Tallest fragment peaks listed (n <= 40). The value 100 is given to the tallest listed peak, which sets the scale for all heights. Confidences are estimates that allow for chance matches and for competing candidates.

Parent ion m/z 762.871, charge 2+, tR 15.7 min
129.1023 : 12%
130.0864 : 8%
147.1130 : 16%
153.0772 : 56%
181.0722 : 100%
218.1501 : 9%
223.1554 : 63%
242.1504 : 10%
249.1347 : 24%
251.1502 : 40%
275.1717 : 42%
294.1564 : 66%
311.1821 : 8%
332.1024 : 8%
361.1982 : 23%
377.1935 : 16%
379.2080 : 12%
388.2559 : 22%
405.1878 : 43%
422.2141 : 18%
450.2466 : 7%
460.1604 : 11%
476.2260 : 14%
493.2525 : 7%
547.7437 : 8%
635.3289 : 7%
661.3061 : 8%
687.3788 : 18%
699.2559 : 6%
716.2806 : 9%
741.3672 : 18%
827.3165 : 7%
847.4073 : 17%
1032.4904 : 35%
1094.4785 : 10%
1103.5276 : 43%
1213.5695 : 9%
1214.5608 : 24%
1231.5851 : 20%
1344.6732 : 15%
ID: [Carbamyl]-HIQAGQC[Carbamidomethyl]GNQIGAK
Est. probability: 0.50
Could also be: [Carbamyl]-HLQAGQC[Carbamidomethyl]GNQIGAK [0.50]
The I/L forms fit the peaks equally well.
Observed mass: 1523.727 Da
Labelled peaks for the first candidate: 147.11 (y1+ +K), 218.15 (y2+ +A), 275.17 (y3+ +G), 388.26 (y4+ +I), 687.38 (y7+ +GNQ), 847.41 (y8+ +C[Carbamidomethyl]), 1032.49 (y10+ +GQ), 1103.53 (y11+ +A), 1231.59 (y12+ +Q), 1344.67 (y13+ +I), 181.07 (b1+ +[Carbamyl]-H), 294.16 (b2+ +I), 422.21 (b3+ +Q), 493.25 (b4+ +A), 129.10 (y1-H2O+), 130.09 (y1-NH3+), 1214.56 (y12-NH3+), 405.19 (b3-NH3+), 476.23 (b4-NH3+), 661.31 (b6-NH3+), 153.08 (a1+), 242.15 (internal-IQ), 332.10 (internal-C[Carbamidomethyl]GN), 460.16 (internal-QC[Carbamidomethyl]GN)

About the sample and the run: The analysed material came from Homo sapiens. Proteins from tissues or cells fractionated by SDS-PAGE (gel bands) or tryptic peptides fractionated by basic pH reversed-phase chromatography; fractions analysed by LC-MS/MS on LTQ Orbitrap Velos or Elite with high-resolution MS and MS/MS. The sample: clinical group: histologically normal; time: adult; material: monocytes; extract: basic reversed-phase peptide fractionation; method: basic reversed-phase fractionation, LTQ Orbitrap Elite; fraction: 26. Fragmented by HCD.